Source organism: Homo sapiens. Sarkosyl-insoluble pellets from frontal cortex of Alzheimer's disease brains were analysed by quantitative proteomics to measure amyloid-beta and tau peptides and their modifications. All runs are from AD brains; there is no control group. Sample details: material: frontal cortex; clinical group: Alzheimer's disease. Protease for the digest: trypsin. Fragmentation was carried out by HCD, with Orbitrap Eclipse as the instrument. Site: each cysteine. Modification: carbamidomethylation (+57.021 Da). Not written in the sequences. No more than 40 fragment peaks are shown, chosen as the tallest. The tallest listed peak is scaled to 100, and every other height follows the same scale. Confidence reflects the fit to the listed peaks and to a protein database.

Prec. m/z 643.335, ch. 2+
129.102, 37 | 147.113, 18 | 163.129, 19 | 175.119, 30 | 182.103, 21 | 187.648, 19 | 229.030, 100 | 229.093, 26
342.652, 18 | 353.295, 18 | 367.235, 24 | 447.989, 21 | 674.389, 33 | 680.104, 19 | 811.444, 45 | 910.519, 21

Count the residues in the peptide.
Its length is 11 residues.

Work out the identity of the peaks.
175.119 is y(1)+; 674.389 is y(6)+; 811.444 is y(7)+; 910.519 is y(8)+; 229.093 is b(2)+

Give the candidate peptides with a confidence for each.
NNFVHSDLALR
Conf.: 99%

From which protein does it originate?
Serine/threonine-protein kinase LMTK1 (AATK, Q6ZMQ8), residues 247 to 257.

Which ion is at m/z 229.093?
Ion b(2)+ is the peak at m/z 229.093: the first 2 residues (NN), charge 1+.